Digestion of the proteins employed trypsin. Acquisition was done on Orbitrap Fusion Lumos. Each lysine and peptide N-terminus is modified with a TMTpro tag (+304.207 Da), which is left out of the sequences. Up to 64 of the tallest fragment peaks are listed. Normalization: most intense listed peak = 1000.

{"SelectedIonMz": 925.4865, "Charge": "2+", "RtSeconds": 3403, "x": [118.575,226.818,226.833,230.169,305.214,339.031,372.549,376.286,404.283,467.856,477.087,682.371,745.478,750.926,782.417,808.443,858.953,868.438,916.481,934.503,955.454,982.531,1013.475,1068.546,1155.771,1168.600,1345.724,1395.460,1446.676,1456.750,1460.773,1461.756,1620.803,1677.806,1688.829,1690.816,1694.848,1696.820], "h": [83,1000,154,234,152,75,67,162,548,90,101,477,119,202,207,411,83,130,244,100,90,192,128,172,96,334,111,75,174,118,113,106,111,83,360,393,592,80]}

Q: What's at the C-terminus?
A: Aspartate, D.

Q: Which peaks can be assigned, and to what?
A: {"782.417": "y4", "982.531": "y6", "1168.600": "y8", "1446.676": "y10", "404.283": "b1", "682.371": "b3", "868.438": "b5", "955.454": "b6", "1068.546": "b7", "750.926": "b8++", "808.443": "b9++", "858.953": "b10++", "376.286": "a1", "916.481": "prec-H2O++", "305.214": "cleaved tag"}

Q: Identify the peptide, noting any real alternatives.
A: VYDGESLKDTD
Conf.: almost certain, 99%

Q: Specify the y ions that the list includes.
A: y4, y6, y8 and y10.